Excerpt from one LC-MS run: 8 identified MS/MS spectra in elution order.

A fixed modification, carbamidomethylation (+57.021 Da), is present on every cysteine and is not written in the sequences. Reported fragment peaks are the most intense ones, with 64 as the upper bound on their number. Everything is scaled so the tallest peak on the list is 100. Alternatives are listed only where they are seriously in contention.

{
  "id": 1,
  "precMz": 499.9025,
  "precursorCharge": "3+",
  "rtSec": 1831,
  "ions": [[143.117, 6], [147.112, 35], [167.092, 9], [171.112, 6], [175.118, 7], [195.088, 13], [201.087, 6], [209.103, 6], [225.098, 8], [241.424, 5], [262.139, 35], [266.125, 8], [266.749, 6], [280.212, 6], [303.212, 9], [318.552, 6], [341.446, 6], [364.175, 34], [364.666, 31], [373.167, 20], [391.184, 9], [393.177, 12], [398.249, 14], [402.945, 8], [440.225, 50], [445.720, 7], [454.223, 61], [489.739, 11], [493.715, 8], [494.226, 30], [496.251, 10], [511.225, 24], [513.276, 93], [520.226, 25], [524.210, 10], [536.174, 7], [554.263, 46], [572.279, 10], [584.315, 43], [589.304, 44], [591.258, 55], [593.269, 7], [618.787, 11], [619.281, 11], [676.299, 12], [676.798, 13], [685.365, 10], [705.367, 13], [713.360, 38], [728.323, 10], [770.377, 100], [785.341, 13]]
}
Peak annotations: 147.11 [y_1]; 262.14 [y_2]; 391.18 [y_3]; 520.23 [y_4]; 591.26 [y_5]; 728.32 [y_6]; 364.67 [y_6²⁺]; 785.34 [y_7]; 393.18 [y_7²⁺]; 398.25 [b_4]; 513.28 [b_5]; 584.32 [b_6]; 713.36 [b_7]; 770.38 [b_8]; 454.22 [b_9²⁺]; 489.74 [b_10²⁺]; 554.26 [b_11²⁺]; 618.79 [b_12²⁺]; 676.30 [b_13²⁺]; 373.17 [y_3-H2O]; 496.25 [b_5-NH3]; 685.37 [a_7]; 494.23 [parent-NH3³⁺]; 143.12 [int. AV-CO]; 167.09 [int. GH-CO]; 171.11 [int. AV]; 195.09 [int. GH]; 201.09 [int. AE]; 209.10 [int. HA]; 266.13 [int. GHA]; 676.80 [b_13²⁺ M+1]
Peptide: RAVADAEGHAEEDK
Est. probability: 99%
Other possibilities: nothing close
Cleavages seen: 10 of 13 | Protein: Chaperone protein DnaK (dnaK, Q6MNF8) | Observed mass: 1496.686 Da

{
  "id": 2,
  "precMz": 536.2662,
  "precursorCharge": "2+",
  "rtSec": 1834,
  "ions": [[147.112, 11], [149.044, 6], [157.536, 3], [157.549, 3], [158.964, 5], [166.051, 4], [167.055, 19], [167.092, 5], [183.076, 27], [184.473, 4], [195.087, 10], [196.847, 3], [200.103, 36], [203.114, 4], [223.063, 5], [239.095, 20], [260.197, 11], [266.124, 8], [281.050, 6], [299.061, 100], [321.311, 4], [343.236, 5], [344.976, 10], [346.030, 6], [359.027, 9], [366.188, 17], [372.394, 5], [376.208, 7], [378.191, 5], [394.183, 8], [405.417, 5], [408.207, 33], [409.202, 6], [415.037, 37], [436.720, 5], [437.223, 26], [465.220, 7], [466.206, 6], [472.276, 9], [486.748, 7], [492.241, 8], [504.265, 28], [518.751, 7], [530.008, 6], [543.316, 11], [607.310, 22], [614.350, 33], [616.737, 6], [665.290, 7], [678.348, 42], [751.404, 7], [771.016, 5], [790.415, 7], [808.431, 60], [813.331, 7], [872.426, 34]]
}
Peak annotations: 147.11 [y_1]; 260.20 [y_2]; 607.31 [y_5]; 678.35 [y_6]; 408.21 [y_7²⁺]; 872.43 [y_8]; 436.72 [y_8²⁺]; 200.10 [b_2]; 394.18 [b_4]; 465.22 [b_5]; 343.24 [y_3-CH4SO]; 472.28 [y_4-CH4SO]; 543.32 [y_5-CH4SO]; 614.35 [y_6-CH4SO]; 751.40 [y_7-CH4SO]; 376.21 [y_7-CH4SO²⁺]; 808.43 [y_8-CH4SO]; 183.08 [b_2-NH3]; 366.19 [a_4]; 437.22 [a_5]; 504.27 [parent-CH4SO²⁺]; 266.12 [int. GHA]
Peptide: AQGHAAEM[Oxidation]LK
Est. probability: 99%
Other possibilities: nothing close
Cleavages seen: 6 of 9 | Protein: thioredoxin-dependent peroxiredoxin (bcp, Q6MM40) | Observed mass: 1070.518 Da

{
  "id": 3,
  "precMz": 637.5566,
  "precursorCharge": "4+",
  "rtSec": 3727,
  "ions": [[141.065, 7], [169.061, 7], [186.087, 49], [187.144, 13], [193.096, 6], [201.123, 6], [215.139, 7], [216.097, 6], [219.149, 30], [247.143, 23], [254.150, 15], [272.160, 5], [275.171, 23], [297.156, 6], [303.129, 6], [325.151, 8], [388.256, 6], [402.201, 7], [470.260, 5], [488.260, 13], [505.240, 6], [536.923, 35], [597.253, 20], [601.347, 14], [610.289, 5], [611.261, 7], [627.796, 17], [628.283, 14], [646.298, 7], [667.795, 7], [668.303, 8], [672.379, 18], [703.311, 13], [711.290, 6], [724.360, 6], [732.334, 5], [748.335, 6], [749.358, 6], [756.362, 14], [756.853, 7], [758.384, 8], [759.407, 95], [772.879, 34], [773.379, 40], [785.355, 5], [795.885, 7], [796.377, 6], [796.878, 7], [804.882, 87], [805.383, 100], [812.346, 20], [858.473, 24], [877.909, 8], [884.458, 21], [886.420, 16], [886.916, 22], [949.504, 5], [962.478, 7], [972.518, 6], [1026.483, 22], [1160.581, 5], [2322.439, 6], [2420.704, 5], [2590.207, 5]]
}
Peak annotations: 275.17 [y_3]; 388.26 [y_4]; 884.46 [y_10]; 756.36 [y_16²⁺]; 804.88 [y_17²⁺]; 536.92 [y_17³⁺]; 886.42 [y_18²⁺]; 186.09 [b_2]; 505.24 [b_5]; 610.29 [y_13-NH3²⁺]; 724.36 [y_16-CH4SO²⁺]; 772.88 [y_17-CH4SO²⁺]; 795.89 [y_17-H2O²⁺]; 796.38 [y_17-NH3²⁺]; 877.91 [y_18-NH3²⁺]; 169.06 [b_2-NH3]; 325.15 [b_4-NH3]; 758.38 [b_8-H2O]; 216.10 [int. GSA]; 254.15 [int. GTI-H2O]; 272.16 [int. GTI]; 303.13 [int. SGSA]; 773.38 [y_17-CH4SO²⁺ M+1]; 796.88 [y_17-NH3²⁺ M+1]; 805.38 [y_17²⁺ M+1]; 886.92 [y_18²⁺ M+1]
Peptide: ANVGYGTIYPGAM[Oxidation]SHQSGSAGHLAGK
Est. probability: 90%
Other possibilities: nothing close
Cleavages seen: 8 of 25 | Protein: Pyridoxal phosphate-dependent aminotransferase (B9G79_07925, A0A1Z3N7P2) | Observed mass: 2546.197 Da
Likely also present: ISTNVSAINAQR, charge 2, m/z 637.35; its peaks: 201.12 [b_2]; 488.26 [y_4]; 672.38 [y_6]; 759.41 [y_7]; 858.47 [y_8]; 972.52 [y_9]

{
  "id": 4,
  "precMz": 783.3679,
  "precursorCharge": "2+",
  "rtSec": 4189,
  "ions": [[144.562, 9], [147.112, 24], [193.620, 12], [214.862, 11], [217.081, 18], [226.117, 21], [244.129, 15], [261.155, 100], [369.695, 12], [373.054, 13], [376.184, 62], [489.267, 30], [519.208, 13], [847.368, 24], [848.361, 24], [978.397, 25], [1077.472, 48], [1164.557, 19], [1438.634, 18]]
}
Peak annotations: 147.11 [y_1]; 261.16 [y_2]; 376.18 [y_3]; 489.27 [y_4]; 1164.56 [y_10]; 847.37 [b_8]; 978.40 [b_9]; 1077.47 [b_10]; 244.13 [y_2-NH3]; 217.08 [int. TD]
Peptide: KGTDEMANMVIDNK
Est. probability: 99%
Other possibilities: nothing close
Cleavages seen: 7 of 13 | Protein: NADH-quinone oxidoreductase subunit C/D (nuoC, Q6MIR5) | Observed mass: 1564.721 Da

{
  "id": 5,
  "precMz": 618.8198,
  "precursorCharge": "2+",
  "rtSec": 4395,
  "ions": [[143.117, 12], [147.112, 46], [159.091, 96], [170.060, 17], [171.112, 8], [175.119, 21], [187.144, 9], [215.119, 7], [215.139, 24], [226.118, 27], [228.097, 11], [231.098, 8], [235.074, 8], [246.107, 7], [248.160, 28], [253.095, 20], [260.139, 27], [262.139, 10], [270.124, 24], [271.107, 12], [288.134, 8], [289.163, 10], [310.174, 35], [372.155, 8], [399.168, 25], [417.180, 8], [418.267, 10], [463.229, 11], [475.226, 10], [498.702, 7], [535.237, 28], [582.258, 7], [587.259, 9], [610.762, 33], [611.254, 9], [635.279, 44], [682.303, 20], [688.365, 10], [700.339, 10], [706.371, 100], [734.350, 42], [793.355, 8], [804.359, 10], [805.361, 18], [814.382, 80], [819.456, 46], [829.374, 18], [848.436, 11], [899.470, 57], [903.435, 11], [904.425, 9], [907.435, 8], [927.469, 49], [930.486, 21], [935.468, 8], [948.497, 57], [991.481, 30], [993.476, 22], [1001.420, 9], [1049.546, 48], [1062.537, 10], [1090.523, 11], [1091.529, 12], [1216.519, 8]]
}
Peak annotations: 147.11 [y_1]; 248.16 [y_2]; 418.27 [y_4]; 310.17 [y_7²⁺]; 706.37 [y_8]; 819.46 [y_9]; 948.50 [y_10]; 1049.55 [y_11]; 288.13 [b_2]; 417.18 [b_3]; 688.37 [y_8-H2O]; 930.49 [y_10-H2O]; 270.12 [b_2-H2O]; 399.17 [b_3-H2O]; 260.14 [a_2]; 143.12 [int. GI-CO]; 171.11 [int. GI]; 187.14 [int. IT-CO]; 215.14 [int. IT]; 231.10 [int. TE]; 159.09 [imm. W]
Peptide: WTELSGGSGITK via the M+1 peak
Est. probability: 90%
Other possibilities: nothing close
Cleavages seen: 8 of 11 | Observed mass: 1235.625 Da (M+1 peak)
Likely also present: WRDEINIYK, charge 2, m/z 618.82; its peaks: 587.26 [b_4]; 700.34 [b_5]; 814.38 [b_6]; 927.47 [b_7]; 1090.52 [b_8]

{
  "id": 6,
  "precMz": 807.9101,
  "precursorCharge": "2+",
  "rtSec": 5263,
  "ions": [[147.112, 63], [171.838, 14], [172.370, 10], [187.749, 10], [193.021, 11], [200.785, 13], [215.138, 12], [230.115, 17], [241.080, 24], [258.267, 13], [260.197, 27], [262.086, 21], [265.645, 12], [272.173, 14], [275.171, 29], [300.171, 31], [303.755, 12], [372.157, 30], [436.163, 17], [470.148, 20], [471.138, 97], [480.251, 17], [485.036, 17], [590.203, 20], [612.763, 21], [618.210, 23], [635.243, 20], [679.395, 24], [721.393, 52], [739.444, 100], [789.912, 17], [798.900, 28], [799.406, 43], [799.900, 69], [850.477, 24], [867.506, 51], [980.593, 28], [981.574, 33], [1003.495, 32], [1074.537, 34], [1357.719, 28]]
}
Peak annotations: 147.11 [y_1]; 260.20 [y_2]; 739.44 [y_7]; 867.51 [y_8]; 980.59 [y_9]; 1357.72 [y_12]; 850.48 [y_8-NH3]; 241.08 [b_2-NH3]; 470.15 [b_4-H2O]; 471.14 [b_4-NH3]; 618.21 [b_5-NH3]; 612.76 [b_11-H2O²⁺]; 230.12 [a_2]; 798.90 [parent-H2O²⁺]; 799.41 [parent-NH3²⁺]
Peptide: QEDDFIQGHTALLK
Est. probability: 90%
Other possibilities: nothing close
Cleavages seen: 6 of 13 | Protein: Uncharacterized protein (Bd2680, Q6MJT8) | Observed mass: 1613.806 Da

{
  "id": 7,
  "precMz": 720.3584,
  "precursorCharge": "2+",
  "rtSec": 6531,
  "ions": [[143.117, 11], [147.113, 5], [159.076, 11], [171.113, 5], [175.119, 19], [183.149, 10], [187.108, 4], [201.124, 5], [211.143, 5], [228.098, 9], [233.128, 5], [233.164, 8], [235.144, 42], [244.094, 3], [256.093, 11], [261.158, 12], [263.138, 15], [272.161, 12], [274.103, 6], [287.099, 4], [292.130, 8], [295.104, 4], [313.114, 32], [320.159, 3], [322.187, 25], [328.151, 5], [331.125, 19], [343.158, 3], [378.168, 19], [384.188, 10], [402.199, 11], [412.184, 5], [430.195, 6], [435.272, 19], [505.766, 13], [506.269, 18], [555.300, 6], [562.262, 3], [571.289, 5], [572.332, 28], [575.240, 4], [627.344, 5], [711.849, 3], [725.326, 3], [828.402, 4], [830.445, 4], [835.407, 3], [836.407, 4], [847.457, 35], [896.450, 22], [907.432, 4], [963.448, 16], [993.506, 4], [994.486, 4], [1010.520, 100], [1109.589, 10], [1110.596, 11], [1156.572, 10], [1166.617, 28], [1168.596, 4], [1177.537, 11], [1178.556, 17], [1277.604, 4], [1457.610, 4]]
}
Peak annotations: 175.12 [y_1]; 322.19 [y_2]; 435.27 [y_3]; 572.33 [y_4]; 847.46 [y_6]; 1010.52 [y_7]; 505.77 [y_7²⁺]; 1109.59 [y_8]; 555.30 [y_8²⁺]; 1166.62 [y_9]; 274.10 [b_3]; 331.13 [b_4]; 430.20 [b_5]; 256.09 [b_3-H2O]; 313.11 [b_4-H2O]; 412.18 [b_5-H2O]; 575.24 [b_6-H2O]; 402.20 [a_5]; 711.85 [parent-NH3²⁺]; 159.08 [int. GT]; 233.16 [int. IF-CO]; 235.14 [int. VY-CO]; 261.16 [int. IF]; 263.14 [int. VY]; 292.13 [int. YQ]; 320.16 [int. GVY]; 1110.60 [y_8 M+1]
Peptide: DGTGVYQFHIFR
Est. probability: 99%
Other possibilities: nothing close
Cleavages seen: 8 of 11 | Observed mass: 1438.702 Da

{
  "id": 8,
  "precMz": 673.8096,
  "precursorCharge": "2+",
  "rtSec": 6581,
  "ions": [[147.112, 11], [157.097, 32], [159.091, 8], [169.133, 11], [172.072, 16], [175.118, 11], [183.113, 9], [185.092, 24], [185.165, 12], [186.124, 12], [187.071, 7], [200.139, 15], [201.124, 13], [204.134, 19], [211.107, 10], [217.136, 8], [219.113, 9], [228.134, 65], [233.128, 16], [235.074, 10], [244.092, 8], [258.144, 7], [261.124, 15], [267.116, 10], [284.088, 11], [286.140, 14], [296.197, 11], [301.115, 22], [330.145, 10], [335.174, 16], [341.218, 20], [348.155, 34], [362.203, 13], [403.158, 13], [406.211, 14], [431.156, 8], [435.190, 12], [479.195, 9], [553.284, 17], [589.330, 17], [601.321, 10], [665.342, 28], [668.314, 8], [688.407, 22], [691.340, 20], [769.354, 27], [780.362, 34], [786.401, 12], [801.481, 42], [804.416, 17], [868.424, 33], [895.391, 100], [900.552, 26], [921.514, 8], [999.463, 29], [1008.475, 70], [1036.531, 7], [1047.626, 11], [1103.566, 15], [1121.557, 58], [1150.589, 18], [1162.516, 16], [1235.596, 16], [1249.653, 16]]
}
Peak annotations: 147.11 [y_1]; 204.13 [y_2]; 335.17 [y_3]; 406.21 [y_4]; 553.28 [y_5]; 769.35 [y_7]; 868.42 [y_8]; 999.46 [y_9]; 1162.52 [y_10]; 185.09 [b_2]; 348.16 [b_3]; 479.20 [b_4]; 186.12 [y_2-H2O]; 330.15 [b_3-H2O]; 157.10 [a_2]; 435.19 [int. TDFA]
Peptide: SPYMVTDFAMGK
Est. probability: 99%
Other possibilities: nothing close
Cleavages seen: 9 of 11 | Protein: Homogentisate 1,2-dioxygenase (B9G79_03425, A0A1Z3N5K5) | Observed mass: 1345.605 Da
Likely also present: GNEFVLVNLSQK, charge 2, m/z 674.37; its peaks: 172.07 [b_2]; 301.12 [b_3]; 362.20 [y_3]; 589.33 [y_5]; 801.48 [y_7]; 900.55 [y_8]

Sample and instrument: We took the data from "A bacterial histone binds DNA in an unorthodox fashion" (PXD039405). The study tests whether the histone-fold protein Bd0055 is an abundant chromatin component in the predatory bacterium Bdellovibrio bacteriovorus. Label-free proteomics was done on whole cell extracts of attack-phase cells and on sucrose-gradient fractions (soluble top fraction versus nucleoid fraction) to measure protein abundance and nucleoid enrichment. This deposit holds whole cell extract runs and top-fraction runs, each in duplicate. Sample conditions: organism: Bdellovibrio bacteriovorus; material: cells; extract: whole cell extract; method: Q Exactive, HCD, 120 min gradient. Peptides were produced with trypsin as the protease. Note that fragmentation was by HCD.